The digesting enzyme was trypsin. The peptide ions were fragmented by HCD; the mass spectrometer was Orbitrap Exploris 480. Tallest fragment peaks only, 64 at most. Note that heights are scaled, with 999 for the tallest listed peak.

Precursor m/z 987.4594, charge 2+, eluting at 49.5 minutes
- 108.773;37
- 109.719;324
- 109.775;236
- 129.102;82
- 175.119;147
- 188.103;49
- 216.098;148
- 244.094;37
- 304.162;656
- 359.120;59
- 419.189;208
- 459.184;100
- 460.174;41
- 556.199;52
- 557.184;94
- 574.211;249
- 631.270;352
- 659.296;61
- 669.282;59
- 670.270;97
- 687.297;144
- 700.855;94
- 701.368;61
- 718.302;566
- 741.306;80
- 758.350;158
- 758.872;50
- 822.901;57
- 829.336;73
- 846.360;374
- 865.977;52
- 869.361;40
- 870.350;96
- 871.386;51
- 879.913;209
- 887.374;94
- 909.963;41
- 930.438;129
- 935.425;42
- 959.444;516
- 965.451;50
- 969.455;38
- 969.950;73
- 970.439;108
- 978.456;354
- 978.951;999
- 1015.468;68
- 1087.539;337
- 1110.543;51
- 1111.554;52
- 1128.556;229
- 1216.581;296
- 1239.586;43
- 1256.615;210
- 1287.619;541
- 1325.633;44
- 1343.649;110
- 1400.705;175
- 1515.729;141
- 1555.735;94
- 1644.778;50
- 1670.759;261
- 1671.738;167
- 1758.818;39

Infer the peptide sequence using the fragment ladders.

Converting the precursor at m/z 987.4594 (2+) to neutral mass gives 1972.904 Da.

We read the y series from the C-terminus, starting from water plus a proton (19.018):
y1 175.119: +156.101 = R
y2 304.162: +129.043 = E
y3 419.189: +115.027 = D
y5 631.270: +212.081 = a gap that fits D + P (order open)
y6 718.302: +87.032 = S
y7 846.360: +128.058 = Q
y8 959.444: +113.084 = L/I
y9 1087.539: +128.095 = K
y10 1216.581: +129.042 = E
y11 1287.619: +71.038 = A
y12 1400.705: +113.086 = L/I
y13 1515.729: +115.024 = D
y14 1644.778: +129.049 = E
y15 1758.818: +114.040 = N
Gap between the last y ion and the whole peptide (MH+): 215.09 = a gap that fits N + T, or Q + S (order open)

b fragments, read from the N-terminus, starting with one proton (1.007):
b2 216.098: +215.091 = a gap that fits N + T, or Q + S (order open)
b4 459.184: +243.086 = a gap that fits D + Q, or E + N, or G + W (order open)
b5 574.211: +115.027 = D
b6 687.297: +113.086 = L/I
b8 887.374: +200.077 = a gap that fits A + E (order open)
b9 1015.468: +128.094 = K
b10 1128.556: +113.088 = L/I
b11 1256.615: +128.059 = Q
b12 1343.649: +87.034 = S
b14 1555.735: +212.086 = a gap that fits D + P (order open)
b15 1670.759: +115.024 = D
MH+ - H2O - last b ion: 285.14 = a gap that fits E + R, or V + W (order open)

Result: [215.091 Da]NEDLAEKLQS[212.086 Da]DER, incomplete where a mass is shown. L = Leu or Ile.

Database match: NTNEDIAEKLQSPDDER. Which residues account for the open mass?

215.091 Da is NT, whose residues add up to 215.091.
212.086 Da is PD, whose residues add up to 212.080.
Total: 1972.897 Da calculated, 1972.904 Da from the precursor.

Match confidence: confident
Explained peaks: 175.119 y(1), 304.162 y(2), 419.189 y(3), 631.270 y(5), 718.302 y(6), 846.360 y(7), 959.444 y(8), 1087.539 y(9), 1216.581 y(10), 1287.619 y(11), 1400.705 y(12), 700.855 y(12)²⁺, 1515.729 y(13), 1644.778 y(14), 1758.818 y(15), 879.913 y(15)²⁺, 930.438 y(16)²⁺, 216.098 b(2), 459.184 b(4), 574.211 b(5), 687.297 b(6), 887.374 b(8), 1015.468 b(9), 1128.556 b(10), 1256.615 b(11), 1343.649 b(12), 1555.735 b(14), 1670.759 b(15), 829.336 y(7)-NH3, 556.199 b(5)-H2O, 557.184 b(5)-NH3, 669.282 b(6)-H2O, 670.270 b(6)-NH3, 741.306 b(7)-NH3, 869.361 b(8)-H2O, 870.350 b(8)-NH3, 1110.543 b(10)-H2O, 1239.586 b(11)-NH3, 1325.633 b(12)-H2O, 188.103 a(2), 659.296 a(6), 978.456 parent-H2O²⁺, 978.951 parent-NH3²⁺, 244.094 internal NE, 359.120 internal NED, 1111.554 b(10)-H2O 13C